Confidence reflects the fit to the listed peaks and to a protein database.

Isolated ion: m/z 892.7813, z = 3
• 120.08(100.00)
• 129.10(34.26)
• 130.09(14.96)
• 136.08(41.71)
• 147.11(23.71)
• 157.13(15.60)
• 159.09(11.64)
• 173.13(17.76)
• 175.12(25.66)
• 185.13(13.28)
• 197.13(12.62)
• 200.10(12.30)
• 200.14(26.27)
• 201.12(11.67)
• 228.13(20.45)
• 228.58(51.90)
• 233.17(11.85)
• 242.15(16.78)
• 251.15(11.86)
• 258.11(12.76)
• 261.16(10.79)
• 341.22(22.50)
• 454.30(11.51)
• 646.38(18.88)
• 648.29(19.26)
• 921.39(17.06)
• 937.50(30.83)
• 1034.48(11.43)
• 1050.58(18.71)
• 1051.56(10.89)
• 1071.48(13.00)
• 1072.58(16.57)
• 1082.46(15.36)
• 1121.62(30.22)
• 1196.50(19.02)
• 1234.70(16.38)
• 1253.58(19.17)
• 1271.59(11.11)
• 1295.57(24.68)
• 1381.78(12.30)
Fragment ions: 147.11 -> y1 +K; 646.38 -> y6; 937.50 -> y8 +YQ; 1050.58 -> y9 +L; 1121.62 -> y10 +A; 1234.70 -> y11 +I; 1381.78 -> y12 +F; 251.15 -> b2 +IH; 1082.46 -> b9; 1196.50 -> b10 +N; 1295.57 -> b11 +V; 648.29 -> b11++; 129.10 -> y1-H2O; 130.09 -> y1-NH3; 157.13 -> int. IA-CO; 173.13 -> int. SI-CO; 185.13 -> int. IA; 201.12 -> int. SI; 233.17 -> int. FI-CO; 242.15 -> int. LQ; 261.16 -> int. FI; 120.08 -> imm(F); 136.08 -> imm(Y)
Candidates:
  IHELQDC[Carbamidomethyl]DANVFIALYQSILGEK | 0.90
Modifications: carbamidomethylation on C7 | Chemical formula: C119H186N30O38S | Calculated mass: 2675.3265 Da | Protein: Centrosomal protein of 95 kDa (CEP95, Q96GE4) | Stretches of unproven order: I1-H2, E3-A9, Y16-Q17, S18-E22

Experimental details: This sample is of Homo sapiens origin. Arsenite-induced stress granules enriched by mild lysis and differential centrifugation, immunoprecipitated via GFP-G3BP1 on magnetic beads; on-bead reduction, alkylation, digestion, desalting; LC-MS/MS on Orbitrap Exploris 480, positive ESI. Experimental condition: material: stress granule immunoprecipitate; genotype: FUS wild type; treatment: anti-GFP pull-down (GFP-G3BP1); stress: sodium arsenite 0.5 mM. Proteolysis was carried out with trypsin. How were the spectra acquired? On Orbitrap Exploris 480, using HCD.